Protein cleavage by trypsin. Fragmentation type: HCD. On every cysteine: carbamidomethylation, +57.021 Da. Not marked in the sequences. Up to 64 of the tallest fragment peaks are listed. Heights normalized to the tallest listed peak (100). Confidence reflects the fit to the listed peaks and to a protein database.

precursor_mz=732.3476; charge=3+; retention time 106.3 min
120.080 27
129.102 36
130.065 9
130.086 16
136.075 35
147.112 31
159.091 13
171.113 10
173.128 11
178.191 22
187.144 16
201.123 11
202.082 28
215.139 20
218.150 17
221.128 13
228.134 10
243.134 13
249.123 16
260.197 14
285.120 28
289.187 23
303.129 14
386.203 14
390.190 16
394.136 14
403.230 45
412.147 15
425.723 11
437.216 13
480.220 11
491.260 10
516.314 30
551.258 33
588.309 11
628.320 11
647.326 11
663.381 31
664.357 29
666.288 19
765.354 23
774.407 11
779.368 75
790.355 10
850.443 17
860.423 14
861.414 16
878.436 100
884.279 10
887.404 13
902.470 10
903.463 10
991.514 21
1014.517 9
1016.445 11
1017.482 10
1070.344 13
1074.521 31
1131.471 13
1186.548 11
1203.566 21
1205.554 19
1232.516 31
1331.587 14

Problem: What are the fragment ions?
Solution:
y1 +K 147.112
y4 +TGW 491.260
y5 +H 628.320
y8 +SGD 887.404
y9 +E 1016.445
y10 +D 1131.471
y11 +T 1232.516
y12 +V 1331.587
y14^2+ +TF 790.355
b2 +SN 202.082
b3 +T 303.129
y1-H2O 129.102
y1-NH3 130.086
b3-H2O 285.120
F immonium 120.080
W immonium 159.091

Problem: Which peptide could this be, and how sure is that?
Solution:
1. SNTVTITFVTDESGDHTGWK, probability 99%

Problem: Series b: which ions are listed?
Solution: b2 and b3.

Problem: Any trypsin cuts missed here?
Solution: No missed cleavages.